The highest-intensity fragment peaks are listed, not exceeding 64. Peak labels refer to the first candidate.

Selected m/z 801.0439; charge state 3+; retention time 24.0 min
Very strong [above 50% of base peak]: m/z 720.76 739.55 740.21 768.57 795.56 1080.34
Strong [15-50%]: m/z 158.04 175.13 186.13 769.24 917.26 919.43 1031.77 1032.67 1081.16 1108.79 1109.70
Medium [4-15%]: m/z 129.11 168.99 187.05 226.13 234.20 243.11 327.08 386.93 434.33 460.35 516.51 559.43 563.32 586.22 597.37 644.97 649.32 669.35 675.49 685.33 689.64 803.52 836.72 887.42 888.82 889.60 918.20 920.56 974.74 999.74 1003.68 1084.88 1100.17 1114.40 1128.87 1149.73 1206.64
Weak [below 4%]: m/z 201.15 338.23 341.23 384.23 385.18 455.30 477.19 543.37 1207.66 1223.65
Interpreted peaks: 175.13 (y(1) +R); 338.23 (y(4)++ +WWK); 386.93 (y(5)++ +P); 919.43 (y(6) +F); 460.35 (y(6)++); 1149.73 (y(8) +DD); 1206.64 (y(9) +G); 917.26 (y(16)++); 974.74 (y(17)++ +D); 1031.77 (y(19)++ +GG); 1080.34 (y(20)++ +P); 720.76 (y(20)+++); 1108.79 (y(21)++ +G); 739.55 (y(21)+++); 186.13 (b(2) +NA); 243.11 (b(3) +G); 477.19 (b(11)++); 168.99 (b(2)-NH3); 226.13 (b(3)-NH3); 158.04 (a(2) or y(1)-NH3); 1207.66 (y(9) M+1)
ID: NAGPGGDGGNRGGKGDDFPWWKR
Conf.: high, 99%
Other contenders: nothing close
Modifications: none; Elemental formula: C104H149N35O32; Calculated monoisotopic mass: 2400.1108 Da; Explained intensity: 49%; Bond coverage: 12 of 22; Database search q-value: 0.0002; Source protein: Mitochondrial inner membrane m-AAA protease component AFG3L1 (Afg3l1, Q920A7); Location: 104-126; Precursor neutral mass: 2400.110 Da

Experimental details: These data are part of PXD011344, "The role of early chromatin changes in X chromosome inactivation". Sample species: Mus musculus. Sample conditions: strain: TX1072 female embryonic stem cell line or derived clone; material: embryonic stem cell nuclear extract; extract: anti-FLAG immunoprecipitation, on-bead digest. Digestion protease: trypsin. Instrument = Orbitrap Fusion; fragmentation = HCD. Low-resolution MS/MS; allow 0.5 m/z on fragment masses.